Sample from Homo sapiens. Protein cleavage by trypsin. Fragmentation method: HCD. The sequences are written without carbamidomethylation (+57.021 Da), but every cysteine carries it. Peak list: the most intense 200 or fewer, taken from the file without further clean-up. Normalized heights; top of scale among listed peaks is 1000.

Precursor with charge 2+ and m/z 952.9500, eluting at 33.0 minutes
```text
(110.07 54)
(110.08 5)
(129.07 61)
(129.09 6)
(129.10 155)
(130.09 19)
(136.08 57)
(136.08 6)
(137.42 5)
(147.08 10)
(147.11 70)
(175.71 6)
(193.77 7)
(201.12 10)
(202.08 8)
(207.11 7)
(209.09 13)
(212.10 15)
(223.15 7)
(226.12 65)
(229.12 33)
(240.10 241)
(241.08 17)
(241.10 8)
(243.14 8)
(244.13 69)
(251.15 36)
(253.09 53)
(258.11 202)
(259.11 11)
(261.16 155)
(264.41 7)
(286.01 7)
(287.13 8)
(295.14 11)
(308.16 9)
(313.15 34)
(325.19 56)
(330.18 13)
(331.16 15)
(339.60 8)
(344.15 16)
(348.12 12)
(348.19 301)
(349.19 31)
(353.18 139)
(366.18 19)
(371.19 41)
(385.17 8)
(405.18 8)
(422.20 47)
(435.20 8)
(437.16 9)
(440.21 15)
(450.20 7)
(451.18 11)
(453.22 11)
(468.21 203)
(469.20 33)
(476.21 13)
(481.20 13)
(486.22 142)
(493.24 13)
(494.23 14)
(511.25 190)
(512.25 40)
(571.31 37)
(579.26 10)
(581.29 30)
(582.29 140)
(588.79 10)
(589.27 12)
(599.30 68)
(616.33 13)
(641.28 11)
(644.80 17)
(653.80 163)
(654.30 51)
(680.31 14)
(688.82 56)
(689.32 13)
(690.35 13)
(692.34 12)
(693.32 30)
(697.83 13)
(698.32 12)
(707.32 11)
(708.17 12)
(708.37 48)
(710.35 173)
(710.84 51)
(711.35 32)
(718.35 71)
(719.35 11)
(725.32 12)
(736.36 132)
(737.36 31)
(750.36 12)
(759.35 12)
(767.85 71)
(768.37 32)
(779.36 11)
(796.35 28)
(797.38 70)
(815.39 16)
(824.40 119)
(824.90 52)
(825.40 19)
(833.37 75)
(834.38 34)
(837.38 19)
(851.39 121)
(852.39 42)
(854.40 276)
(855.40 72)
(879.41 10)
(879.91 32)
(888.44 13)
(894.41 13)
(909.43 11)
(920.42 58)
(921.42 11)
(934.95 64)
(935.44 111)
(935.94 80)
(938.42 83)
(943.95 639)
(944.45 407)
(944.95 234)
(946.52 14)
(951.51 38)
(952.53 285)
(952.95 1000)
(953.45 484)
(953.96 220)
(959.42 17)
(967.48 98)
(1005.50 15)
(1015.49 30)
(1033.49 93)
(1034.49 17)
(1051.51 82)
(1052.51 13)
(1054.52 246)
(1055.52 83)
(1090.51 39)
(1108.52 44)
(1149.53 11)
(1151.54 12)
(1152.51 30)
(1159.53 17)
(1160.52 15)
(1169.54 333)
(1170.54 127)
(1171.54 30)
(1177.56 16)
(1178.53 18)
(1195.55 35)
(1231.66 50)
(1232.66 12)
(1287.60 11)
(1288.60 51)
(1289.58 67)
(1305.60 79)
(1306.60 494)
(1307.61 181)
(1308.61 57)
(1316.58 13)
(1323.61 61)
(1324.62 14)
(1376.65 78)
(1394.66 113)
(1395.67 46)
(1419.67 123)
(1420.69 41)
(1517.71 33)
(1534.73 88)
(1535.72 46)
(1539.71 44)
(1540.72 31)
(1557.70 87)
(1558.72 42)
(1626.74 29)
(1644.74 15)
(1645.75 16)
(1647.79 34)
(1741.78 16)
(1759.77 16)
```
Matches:
1. EQLDIHDSLGSQAYSNK (prob. 99%)
Modifications: none
Formula: C80H125N23O31
Share of listed intensity explained: 87%
Bond coverage: 16 of 16
Species: Homo sapiens
Measured neutral mass: 1903.885 Da
Stretches of unproven order: none
Peak assignments: 110.07: immonium H; 129.10: y1-H2O; 130.09: y1-NH3; 136.08: immonium Y; 147.11: y1; 201.12: int(SL); 202.08: int(SN); 223.15: int(IH-CO); 229.12: int(LD); 240.10: b2-H2O; 241.08: b2-NH3; 241.10: b2-H2O 13C; 243.14: y2-H2O; 244.13: y2-NH3; 251.15: int(IH); 253.09: int(HD); 258.11: b2; 259.11: b2 13C; 261.16: y2; 287.13: int(SQA); 330.18: y3-H2O; 331.16: y3-NH3; 344.15: int(GSQA); 348.19: y3; 349.19: y3 13C; 353.18: b3-H2O; 366.18: int(DIH); 371.19: b3; 468.21: b4-H2O; 481.20: int(DIHD); 486.22: b4; 493.24: y4-H2O; 494.23: y4-NH3; 511.25: y4; 512.25: y4 13C; 571.31: a5; 581.29: b5-H2O; 582.29: y5; 589.27: b11-H2O²⁺; 599.30: b5; 644.80: y12-H2O²⁺; 653.80: y12²⁺; 654.30: y12²⁺ 13C; 688.82: b13-H2O²⁺; 689.32: b13-H2O²⁺ 13C; 692.34: y6-H2O; 693.32: y6-NH3; 697.83: b13²⁺; 698.32: b13²⁺ 13C; 708.37: a6; 710.35: y6; 711.35: y6 13C; 718.35: b6-H2O; 719.35: b6-H2O 13C; 736.36: b6; 737.36: b6 13C; 759.35: y14-NH3²⁺; 767.85: y14²⁺; 779.36: b14²⁺; 797.38: y7; 815.39: y15-H2O²⁺; 824.40: y15²⁺; 824.90: y15²⁺ 13C; 825.40: y15²⁺ 13C2; 833.37: b7-H2O; 834.38: b7-H2O 13C; 837.38: y8-NH3; 851.39: b7; 852.39: b7 13C; 854.40: y8; 855.40: y8 13C; 888.44: y16²⁺; 920.42: b8-H2O; 921.42: b8-H2O 13C; 938.42: b8; 943.95: prec-H2O²⁺; 944.45: prec-H2O²⁺ 13C; 944.95: prec-H2O²⁺ 13C2; 952.95: prec²⁺; 953.45: prec²⁺ 13C; 953.96: prec²⁺ 13C2; 967.48: y9; 1033.49: b9-H2O; 1034.49: b9-H2O 13C; 1051.51: b9; 1052.51: b9 13C; 1054.52: y10; 1055.52: y10 13C; 1090.51: b10-H2O; 1108.52: b10; 1151.54: y11-H2O; 1152.51: y11-NH3; 1169.54: y11; 1170.54: y11 13C; 1171.54: y11 13C2; 1177.56: b11-H2O; 1178.53: b11-NH3; 1195.55: b11; 1288.60: y12-H2O; 1289.58: y12-NH3; 1305.60: b12-H2O; 1306.60: y12; 1307.61: y12 13C; 1308.61: y12 13C2; 1323.61: b12; 1324.62: b12 13C; 1376.65: b13-H2O; 1394.66: b13; 1395.67: b13 13C; 1419.67: y13; 1517.71: y14-NH3; 1534.73: y14; 1535.72: y14 13C; 1539.71: b14-H2O; 1540.72: b14-H2O 13C; 1557.70: b14; 1558.72: b14 13C; 1626.74: b15-H2O; 1644.74: b15; 1645.75: b15 13C; 1647.79: y15; 1741.78: b16-NH3